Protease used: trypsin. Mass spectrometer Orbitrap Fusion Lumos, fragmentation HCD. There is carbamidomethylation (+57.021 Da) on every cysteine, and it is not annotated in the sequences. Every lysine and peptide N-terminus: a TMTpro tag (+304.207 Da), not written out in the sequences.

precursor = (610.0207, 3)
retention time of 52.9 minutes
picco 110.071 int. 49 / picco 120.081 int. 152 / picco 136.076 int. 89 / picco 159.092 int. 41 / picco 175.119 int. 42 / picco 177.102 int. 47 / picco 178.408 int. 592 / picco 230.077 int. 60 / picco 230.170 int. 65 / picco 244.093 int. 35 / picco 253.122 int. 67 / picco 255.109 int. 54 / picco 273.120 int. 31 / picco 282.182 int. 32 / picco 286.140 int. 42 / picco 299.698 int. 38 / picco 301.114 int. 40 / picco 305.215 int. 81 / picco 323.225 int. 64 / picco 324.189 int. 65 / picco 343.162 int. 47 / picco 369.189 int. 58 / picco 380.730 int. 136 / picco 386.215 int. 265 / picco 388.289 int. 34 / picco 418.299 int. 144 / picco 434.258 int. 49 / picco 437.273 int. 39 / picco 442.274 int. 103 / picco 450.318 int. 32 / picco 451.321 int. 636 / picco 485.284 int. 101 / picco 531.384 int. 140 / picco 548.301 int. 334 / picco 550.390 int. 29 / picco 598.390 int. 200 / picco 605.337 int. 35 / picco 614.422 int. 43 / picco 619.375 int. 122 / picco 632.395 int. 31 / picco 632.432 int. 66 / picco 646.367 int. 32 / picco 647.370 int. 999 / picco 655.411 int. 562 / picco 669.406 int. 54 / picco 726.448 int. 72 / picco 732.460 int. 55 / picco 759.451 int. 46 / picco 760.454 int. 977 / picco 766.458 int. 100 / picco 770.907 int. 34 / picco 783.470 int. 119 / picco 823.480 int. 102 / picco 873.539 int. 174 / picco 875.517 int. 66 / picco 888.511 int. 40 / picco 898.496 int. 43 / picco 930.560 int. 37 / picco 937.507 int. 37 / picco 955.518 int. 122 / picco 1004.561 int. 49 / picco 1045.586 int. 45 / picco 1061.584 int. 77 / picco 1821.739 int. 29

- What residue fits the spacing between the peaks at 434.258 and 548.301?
  Measured gap 114.043 versus residue mass 114.043: a match to asparagine (N).

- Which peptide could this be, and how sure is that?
  ENVLIGDGAGFK, 99%

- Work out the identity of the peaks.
  647.370: b3, 760.454: b4, 451.321: y1, 655.411: y3, 548.301: b2, 598.390: y2, 873.539: b5, 120.081: imm F, 619.375: a3, 955.518: y7, 783.470: y5, 305.215: whole tag, 726.448: y4, 230.077: int GDG, 732.460: a4, 434.258: b1, 343.162: int IGDG, 1045.586: b7, 898.496: y6, 286.140: int IGD, 301.114: int GDGA, 299.698: y2++, 930.560: b6, 937.507: y7-H2O, 244.093: int DGA

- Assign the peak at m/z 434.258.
  The signal at m/z 434.258 corresponds to b1, namely the first residue (E), charge 1+.

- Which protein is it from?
  Medium-chain specific acyl-CoA dehydrogenase, mitochondrial (ACADM, P11310), residues 260 to 271.